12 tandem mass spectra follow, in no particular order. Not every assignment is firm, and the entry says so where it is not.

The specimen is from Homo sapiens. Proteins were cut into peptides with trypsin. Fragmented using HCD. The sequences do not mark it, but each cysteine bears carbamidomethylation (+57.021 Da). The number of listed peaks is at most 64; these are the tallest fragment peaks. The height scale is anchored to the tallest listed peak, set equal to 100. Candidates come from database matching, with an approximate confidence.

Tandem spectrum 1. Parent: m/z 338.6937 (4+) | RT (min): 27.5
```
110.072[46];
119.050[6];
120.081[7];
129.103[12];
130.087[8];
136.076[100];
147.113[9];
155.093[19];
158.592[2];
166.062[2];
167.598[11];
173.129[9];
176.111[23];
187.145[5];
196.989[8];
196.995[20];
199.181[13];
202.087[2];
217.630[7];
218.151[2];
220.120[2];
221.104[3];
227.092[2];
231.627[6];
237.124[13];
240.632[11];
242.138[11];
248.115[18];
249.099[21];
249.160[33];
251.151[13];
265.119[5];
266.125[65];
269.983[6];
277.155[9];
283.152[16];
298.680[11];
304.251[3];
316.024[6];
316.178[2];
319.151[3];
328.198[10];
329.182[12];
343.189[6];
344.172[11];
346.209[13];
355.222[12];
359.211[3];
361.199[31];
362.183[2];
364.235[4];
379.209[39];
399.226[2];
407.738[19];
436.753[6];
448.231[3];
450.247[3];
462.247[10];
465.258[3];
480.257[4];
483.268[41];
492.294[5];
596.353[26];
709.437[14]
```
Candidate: HQITYLIHQAK
Certainty: very high
Explained peaks: 110.072 [immonium H] | 129.103 [y1-H2O] | 130.087 [y1-NH3] | 136.076 [immonium Y] | 147.113 [y1] | 218.151 [y2] | 231.627 [b4-H2O 2+] | 237.124 [internal TY-CO] | 240.632 [b4 2+] | 242.138 [y4 2+] | 248.115 [b2-H2O] | 249.099 [b2-NH3] | 249.160 [internal YL-CO] | 251.151 [internal IH] | 265.119 [internal TY] | 266.125 [b2] | 277.155 [internal YL] | 298.680 [y5 2+] | 328.198 [y3-H2O] | 329.182 [y3-NH3] | 346.209 [y3] | 355.222 [y6 2+] | 361.199 [b3-H2O] | 362.183 [b3-NH3] | 364.235 [internal LIH] | 379.209 [b3] | 436.753 [y7 2+] | 450.247 [internal IHQA] | 462.247 [b4-H2O] | 465.258 [y4-H2O] | 480.257 [b4] | 483.268 [y4] | 492.294 [internal LIHQ] | 596.353 [y5] | 709.437 [y6]

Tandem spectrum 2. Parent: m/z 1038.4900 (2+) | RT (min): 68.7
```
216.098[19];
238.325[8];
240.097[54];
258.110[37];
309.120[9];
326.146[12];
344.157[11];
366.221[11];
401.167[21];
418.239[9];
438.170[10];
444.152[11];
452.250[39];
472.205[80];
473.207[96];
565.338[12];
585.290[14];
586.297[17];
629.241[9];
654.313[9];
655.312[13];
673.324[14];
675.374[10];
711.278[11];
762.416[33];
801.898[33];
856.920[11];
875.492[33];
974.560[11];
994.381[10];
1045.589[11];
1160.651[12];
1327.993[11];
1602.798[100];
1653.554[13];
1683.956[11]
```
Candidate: EQSQ(deam)PCADNAVLSSGLTAAR
Certainty: low
Alternatives: EQSQPCADNAVLSSGLTAAR as its M+1 isotope - low
Explained peaks for the first candidate: 216.098 [internal QS] | 240.097 [b2-H2O] | 258.110 [b2] | 418.239 [y4] | 444.152 [internal PCAD] | 675.374 [y7] | 762.416 [y8] | 801.898 [y16 2+] | 875.492 [y9] | 974.560 [y10] | 1045.589 [y11] | 1602.798 [y16]

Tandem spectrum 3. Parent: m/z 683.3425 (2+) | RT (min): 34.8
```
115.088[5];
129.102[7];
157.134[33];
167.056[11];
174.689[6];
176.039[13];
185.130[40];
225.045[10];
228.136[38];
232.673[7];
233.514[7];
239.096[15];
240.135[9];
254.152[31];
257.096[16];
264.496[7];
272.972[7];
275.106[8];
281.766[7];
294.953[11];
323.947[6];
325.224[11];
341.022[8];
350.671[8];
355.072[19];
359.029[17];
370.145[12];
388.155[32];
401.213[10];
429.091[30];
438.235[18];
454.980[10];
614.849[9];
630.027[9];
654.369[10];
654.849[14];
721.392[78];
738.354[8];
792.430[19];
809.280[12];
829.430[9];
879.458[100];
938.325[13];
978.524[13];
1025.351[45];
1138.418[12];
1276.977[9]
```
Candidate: (carb)-IACVSAPSVYQK
Certainty: high
Explained peaks: 129.102 [a1] | 228.136 [b2] | 438.235 [y3] | 721.392 [y6] | 792.430 [y7] | 879.458 [y8] | 978.524 [y9]

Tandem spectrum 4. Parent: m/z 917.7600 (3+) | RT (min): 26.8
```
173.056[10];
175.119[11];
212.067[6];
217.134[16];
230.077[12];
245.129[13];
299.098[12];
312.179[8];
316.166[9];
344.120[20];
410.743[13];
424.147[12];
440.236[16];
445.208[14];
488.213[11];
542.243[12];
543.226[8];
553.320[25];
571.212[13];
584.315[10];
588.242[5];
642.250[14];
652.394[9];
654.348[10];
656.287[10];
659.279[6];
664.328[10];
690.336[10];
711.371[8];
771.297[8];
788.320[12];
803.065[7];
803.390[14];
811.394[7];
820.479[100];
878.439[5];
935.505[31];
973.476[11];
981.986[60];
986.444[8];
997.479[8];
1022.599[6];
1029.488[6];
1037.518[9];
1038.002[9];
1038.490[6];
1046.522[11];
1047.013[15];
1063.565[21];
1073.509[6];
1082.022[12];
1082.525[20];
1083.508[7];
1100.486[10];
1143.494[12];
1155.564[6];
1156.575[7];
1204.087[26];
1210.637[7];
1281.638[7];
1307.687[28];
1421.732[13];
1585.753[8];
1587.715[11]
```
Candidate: DGGNPFAEPSELDNPFQDPAVIQHR as its M+1 isotope
Certainty: high
Explained peaks: 173.056 [b2] | 175.119 [y1] | 212.067 [b3-H2O] | 217.134 [internal PF-CO] | 230.077 [b3] | 245.129 [internal PF] | 312.179 [y2] | 316.166 [internal PFA] | 344.120 [b4] | 410.743 [y7 2+] | 424.147 [b5-NH3] | 440.236 [y3] | 445.208 [internal PFAE] | 488.213 [internal PFQD] | 542.243 [internal PSELD] | 553.320 [y4] | 571.212 [b6-NH3] | 588.242 [b6] | 642.250 [b7-NH3] | 652.394 [y5] | 654.348 [y11 2+] | 656.287 [internal PSELDN] | 659.279 [b7] | 711.371 [y12 2+] | 771.297 [b8-NH3] | 788.320 [b8] | 820.479 [y7] | 935.505 [y8] | 973.476 [y17-NH3 2+] | 981.986 [y17 2+] | 1038.002 [y18-NH3 2+] | 1063.565 [y9] | 1073.509 [y19-NH3 2+] | 1082.022 [y19 2+] | 1082.525 [y19 2+ M+1] | 1155.564 [y20 2+] | 1204.087 [y21 2+] | 1210.637 [y10] | 1307.687 [y11] | 1421.732 [y12]

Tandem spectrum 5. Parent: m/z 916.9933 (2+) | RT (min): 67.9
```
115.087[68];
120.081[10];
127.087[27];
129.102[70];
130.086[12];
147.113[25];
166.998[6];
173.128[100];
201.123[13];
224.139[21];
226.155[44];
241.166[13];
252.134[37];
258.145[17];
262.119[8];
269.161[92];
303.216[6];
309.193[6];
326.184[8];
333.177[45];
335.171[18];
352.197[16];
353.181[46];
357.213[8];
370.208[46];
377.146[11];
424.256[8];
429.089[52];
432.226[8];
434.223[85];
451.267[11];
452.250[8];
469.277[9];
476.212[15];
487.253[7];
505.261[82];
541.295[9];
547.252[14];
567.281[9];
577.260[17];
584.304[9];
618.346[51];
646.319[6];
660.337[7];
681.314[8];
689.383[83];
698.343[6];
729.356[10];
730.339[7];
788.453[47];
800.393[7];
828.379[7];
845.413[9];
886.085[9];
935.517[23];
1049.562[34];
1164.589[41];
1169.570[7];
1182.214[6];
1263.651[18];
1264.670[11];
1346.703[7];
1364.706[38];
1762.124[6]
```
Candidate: (carb)-TVPKTVDNFVALATGEK
Certainty: high
Alternatives: TVPK(carb)TVDNFVALATGEK - very low
The site of the modification is ambiguous.
Explained peaks for the first candidate: 120.081 [immonium F] | 129.102 [y1-H2O] | 130.086 [y1-NH3] | 147.113 [y1] | 173.128 [internal TV-CO] | 201.123 [internal TV] | 226.155 [internal PK] | 258.145 [y2-H2O] | 262.119 [internal NF] | 333.177 [y3] | 357.213 [internal ALAT] | 377.146 [internal DNF] | 432.226 [internal NFVA] | 434.223 [y4] | 451.267 [b4-H2O] | 452.250 [b4-NH3] | 469.277 [b4] | 476.212 [internal VDNF] | 487.253 [y5-H2O] | 505.261 [y5] | 541.295 [internal PKTVD] | 618.346 [y6] | 689.383 [y7] | 788.453 [y8] | 935.517 [y9] | 1049.562 [y10] | 1164.589 [y11] | 1263.651 [y12] | 1346.703 [y13-H2O] | 1364.706 [y13]

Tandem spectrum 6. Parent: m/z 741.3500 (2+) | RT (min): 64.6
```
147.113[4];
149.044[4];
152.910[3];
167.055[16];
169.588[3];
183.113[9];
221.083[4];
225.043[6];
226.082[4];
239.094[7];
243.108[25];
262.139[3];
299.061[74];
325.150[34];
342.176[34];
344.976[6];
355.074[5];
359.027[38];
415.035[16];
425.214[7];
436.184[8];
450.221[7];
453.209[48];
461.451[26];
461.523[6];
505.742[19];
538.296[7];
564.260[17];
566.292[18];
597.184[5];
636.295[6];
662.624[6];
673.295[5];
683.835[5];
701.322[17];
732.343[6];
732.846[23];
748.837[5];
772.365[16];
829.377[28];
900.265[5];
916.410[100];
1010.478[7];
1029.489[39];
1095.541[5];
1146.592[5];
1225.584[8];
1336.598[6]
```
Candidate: (pyro)-QVNQISGAHNTSDK
Certainty: very high
Explained peaks: 147.113 [y1] | 183.113 [a2] | 243.108 [internal NQ] | 262.139 [y2] | 325.150 [b3] | 342.176 [internal VNQ] | 425.214 [a4] | 436.184 [b4-NH3] | 450.221 [y4] | 453.209 [b4] | 538.296 [a5] | 564.260 [y5] | 566.292 [b5] | 636.295 [y12 2+] | 701.322 [y6] | 732.343 [prec-H2O 2+] | 732.846 [prec-NH3 2+] | 772.365 [y7] | 829.377 [y8] | 916.410 [y9] | 1029.489 [y10]

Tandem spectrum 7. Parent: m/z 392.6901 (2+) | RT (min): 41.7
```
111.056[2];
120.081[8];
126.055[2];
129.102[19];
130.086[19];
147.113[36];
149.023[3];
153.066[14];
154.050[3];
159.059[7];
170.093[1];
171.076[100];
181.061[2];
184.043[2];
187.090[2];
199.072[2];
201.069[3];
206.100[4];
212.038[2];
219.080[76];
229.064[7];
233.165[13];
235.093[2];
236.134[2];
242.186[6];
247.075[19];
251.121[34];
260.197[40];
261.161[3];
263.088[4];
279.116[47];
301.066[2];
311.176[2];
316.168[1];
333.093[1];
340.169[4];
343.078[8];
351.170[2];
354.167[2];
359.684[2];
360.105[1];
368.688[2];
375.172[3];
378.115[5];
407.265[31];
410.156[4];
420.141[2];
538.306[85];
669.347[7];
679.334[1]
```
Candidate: N(deam)MMFIK
Certainty: very high
Explained peaks: 120.081 [immonium F] | 129.102 [y1-H2O] | 130.086 [y1-NH3] | 147.113 [y1] | 219.080 [a2] | 229.064 [b2-H2O] | 233.165 [internal FI-CO] | 235.093 [internal MM-CO] | 242.186 [y2-H2O] | 247.075 [b2] | 251.121 [internal MF-CO] | 260.197 [y2] | 261.161 [internal FI] | 263.088 [internal MM] | 279.116 [internal MF] | 360.105 [b3-H2O] | 378.115 [b3] | 407.265 [y3] | 410.156 [internal MMF] | 538.306 [y4] | 669.347 [y5]

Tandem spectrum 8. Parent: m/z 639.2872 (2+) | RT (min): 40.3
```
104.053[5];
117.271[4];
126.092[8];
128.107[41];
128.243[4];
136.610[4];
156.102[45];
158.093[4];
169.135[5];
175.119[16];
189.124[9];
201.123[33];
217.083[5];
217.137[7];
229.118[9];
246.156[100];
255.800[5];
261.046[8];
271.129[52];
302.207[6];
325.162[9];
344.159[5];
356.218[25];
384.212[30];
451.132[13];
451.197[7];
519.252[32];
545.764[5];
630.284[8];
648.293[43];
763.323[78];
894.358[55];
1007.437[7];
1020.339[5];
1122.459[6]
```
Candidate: (ac)-LDLMDEGTDAR
Certainty: very high
Explained peaks: 104.053 [immonium M] | 128.107 [a1] | 156.102 [b1] | 158.093 [y1-NH3] | 175.119 [y1] | 201.123 [internal DL-CO] | 217.083 [internal TD] | 229.118 [internal DL] | 246.156 [y2] | 271.129 [b2] | 344.159 [y3-NH3] | 356.218 [a3] | 384.212 [b3] | 519.252 [y5] | 630.284 [b5] | 648.293 [y6] | 763.323 [y7] | 894.358 [y8] | 1007.437 [y9] | 1122.459 [y10]

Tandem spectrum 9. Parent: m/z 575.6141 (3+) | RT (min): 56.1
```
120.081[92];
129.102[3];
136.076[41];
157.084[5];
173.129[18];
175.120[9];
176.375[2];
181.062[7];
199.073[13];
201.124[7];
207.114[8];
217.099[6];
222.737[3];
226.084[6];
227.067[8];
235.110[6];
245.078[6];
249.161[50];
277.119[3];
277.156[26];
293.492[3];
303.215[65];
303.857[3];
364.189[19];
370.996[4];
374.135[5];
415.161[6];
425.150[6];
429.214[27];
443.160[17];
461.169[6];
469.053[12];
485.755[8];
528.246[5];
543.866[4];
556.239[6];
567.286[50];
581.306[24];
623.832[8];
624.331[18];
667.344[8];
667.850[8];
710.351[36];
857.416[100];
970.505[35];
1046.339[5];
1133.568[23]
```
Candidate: EN(deam)FSIYIFEYDKR
Certainty: very high
Explained peaks: 120.081 [immonium F] | 136.076 [immonium Y] | 173.129 [internal SI-CO] | 175.120 [y1] | 201.124 [internal SI] | 207.114 [internal FS-CO] | 217.099 [internal FS-H2O] | 227.067 [b2-H2O] | 235.110 [internal FS] | 245.078 [b2] | 249.161 [internal IY-CO] | 277.119 [internal FE] | 277.156 [internal IY] | 303.215 [y2] | 364.189 [internal SIY] | 374.135 [b3-H2O] | 429.214 [y6 2+] | 461.169 [b4-H2O] | 485.755 [y7 2+] | 567.286 [y8 2+] | 581.306 [y4] | 623.832 [y9 2+] | 667.344 [y10 2+] | 667.850 [y10 2+ M+1] | 710.351 [y5] | 857.416 [y6] | 970.505 [y7] | 1133.568 [y8]

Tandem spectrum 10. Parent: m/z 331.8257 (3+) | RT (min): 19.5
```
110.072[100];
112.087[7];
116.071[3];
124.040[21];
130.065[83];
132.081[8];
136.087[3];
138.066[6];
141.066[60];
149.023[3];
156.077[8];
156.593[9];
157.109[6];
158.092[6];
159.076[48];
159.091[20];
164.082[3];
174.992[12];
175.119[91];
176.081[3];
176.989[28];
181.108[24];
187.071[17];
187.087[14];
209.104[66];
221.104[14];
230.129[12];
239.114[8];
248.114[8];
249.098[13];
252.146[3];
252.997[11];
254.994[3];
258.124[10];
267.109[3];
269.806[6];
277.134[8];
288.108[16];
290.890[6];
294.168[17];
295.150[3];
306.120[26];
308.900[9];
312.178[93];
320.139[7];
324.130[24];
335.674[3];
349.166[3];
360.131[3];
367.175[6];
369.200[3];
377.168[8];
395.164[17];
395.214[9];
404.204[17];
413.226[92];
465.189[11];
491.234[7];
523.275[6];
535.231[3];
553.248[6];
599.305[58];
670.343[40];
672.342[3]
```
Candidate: GEHAWTHR
Certainty: very high
Explained peaks: 110.072 [immonium H] | 112.087 [immonium R-NH3] | 156.593 [y2 2+] | 157.109 [y1-H2O] | 158.092 [y1-NH3] | 159.076 [a2] | 159.091 [immonium W] | 175.119 [y1] | 181.108 [internal HA-CO] | 187.071 [b2] | 209.104 [internal HA] | 221.104 [internal TH-H2O] | 230.129 [internal AW-CO] | 239.114 [internal TH] | 249.098 [internal EH-H2O] | 258.124 [internal AW] | 267.109 [internal EH] | 269.806 [y6 3+] | 294.168 [y2-H2O] | 295.150 [y2-NH3] | 306.120 [b3-H2O] | 312.178 [y2] | 324.130 [b3] | 335.674 [y5 2+] | 367.175 [a4] | 395.164 [b4] | 395.214 [y3-H2O] | 404.204 [y6 2+] | 413.226 [y3] | 599.305 [y4] | 670.343 [y5]

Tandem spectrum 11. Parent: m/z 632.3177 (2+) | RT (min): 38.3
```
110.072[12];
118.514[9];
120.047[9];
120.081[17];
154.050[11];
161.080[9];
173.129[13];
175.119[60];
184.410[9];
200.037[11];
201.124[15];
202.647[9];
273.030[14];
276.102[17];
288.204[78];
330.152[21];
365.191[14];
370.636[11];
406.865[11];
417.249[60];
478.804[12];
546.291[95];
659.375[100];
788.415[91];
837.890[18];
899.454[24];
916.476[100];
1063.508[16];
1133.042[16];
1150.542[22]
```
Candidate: ISM(ox)QELEELR
Certainty: very high
Explained peaks: 173.129 [a2] | 175.119 [y1] | 201.124 [b2] | 276.102 [internal M(ox)Q] | 288.204 [y2] | 330.152 [b3-H2O] | 417.249 [y3] | 546.291 [y4] | 659.375 [y5] | 788.415 [y6] | 899.454 [y7-NH3] | 916.476 [y7] | 1063.508 [y8] | 1150.542 [y9]

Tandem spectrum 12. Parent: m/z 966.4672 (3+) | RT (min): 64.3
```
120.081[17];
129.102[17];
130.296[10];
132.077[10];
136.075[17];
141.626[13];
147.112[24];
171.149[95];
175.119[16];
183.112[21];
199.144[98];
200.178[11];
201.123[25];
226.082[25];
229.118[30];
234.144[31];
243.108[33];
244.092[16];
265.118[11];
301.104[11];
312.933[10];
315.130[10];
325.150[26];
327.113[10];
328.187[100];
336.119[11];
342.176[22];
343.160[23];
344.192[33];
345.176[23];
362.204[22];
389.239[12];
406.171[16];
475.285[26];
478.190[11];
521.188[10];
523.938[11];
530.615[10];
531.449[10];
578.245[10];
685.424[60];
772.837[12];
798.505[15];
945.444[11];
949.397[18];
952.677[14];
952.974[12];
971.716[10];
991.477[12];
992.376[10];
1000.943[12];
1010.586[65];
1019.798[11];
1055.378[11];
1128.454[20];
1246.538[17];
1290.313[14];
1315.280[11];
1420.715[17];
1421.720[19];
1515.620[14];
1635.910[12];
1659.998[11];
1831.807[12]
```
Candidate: VVEVNQYANECAEENHPDLPLIQSK as its M+1 isotope
Certainty: high
Explained peaks: 129.102 [y1-H2O] | 136.075 [immonium Y] | 147.112 [y1] | 171.149 [a2] | 199.144 [b2] | 201.123 [internal VE-CO] | 226.082 [internal NE-H2O] | 229.118 [internal VE] | 234.144 [y2] | 243.108 [internal NQ] | 244.092 [internal NE] | 315.130 [internal ANE] | 325.150 [internal EVN-H2O] | 328.187 [b3] | 342.176 [internal VNQ] | 343.160 [internal EVN] | 344.192 [y3-H2O] | 345.176 [y3-NH3] | 362.204 [y3] | 406.171 [internal NQY] | 475.285 [y4] | 478.190 [internal YANE] | 685.424 [y6] | 798.505 [y7] | 1010.586 [y9]